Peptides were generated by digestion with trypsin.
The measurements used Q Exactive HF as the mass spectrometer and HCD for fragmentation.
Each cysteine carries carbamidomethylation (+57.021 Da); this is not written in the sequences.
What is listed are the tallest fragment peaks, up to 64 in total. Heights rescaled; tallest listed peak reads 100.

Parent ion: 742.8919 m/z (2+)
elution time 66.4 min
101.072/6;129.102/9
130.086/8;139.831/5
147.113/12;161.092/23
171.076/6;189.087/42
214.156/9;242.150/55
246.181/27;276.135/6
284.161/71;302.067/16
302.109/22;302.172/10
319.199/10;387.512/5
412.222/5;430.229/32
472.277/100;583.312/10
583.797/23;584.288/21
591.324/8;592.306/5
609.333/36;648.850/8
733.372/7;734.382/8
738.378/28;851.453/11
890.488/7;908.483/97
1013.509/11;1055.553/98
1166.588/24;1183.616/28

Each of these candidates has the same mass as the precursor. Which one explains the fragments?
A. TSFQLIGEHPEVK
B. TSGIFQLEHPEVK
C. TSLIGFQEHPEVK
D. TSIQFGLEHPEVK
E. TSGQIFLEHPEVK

D, sequence TSIQFGLEHPEVK. Match counts for b and y ions: 9 for A, 9 for B, 11 for C, 15 for D and 9 for E.

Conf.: 99%
Labelled peaks:
101.072 Q immonium
129.102 y1-18
130.086 y1-17
147.113 y1
161.092 a2
171.076 b2-18
189.087 b2
214.156 int. IQ-28
242.150 int. IQ
246.181 y2
276.135 int. QF
284.161 b3-18
302.172 b3
412.222 b4-18
430.229 b4
472.277 y4
583.797 y10-17(2+)
591.324 y5-18
592.306 y10(2+)
609.333 y5
648.850 y11(2+)
734.382 prec-17(2+)
738.378 y6
851.453 y7
908.483 y8
1013.509 b9
1055.553 y9
1166.588 y10-17
1183.616 y10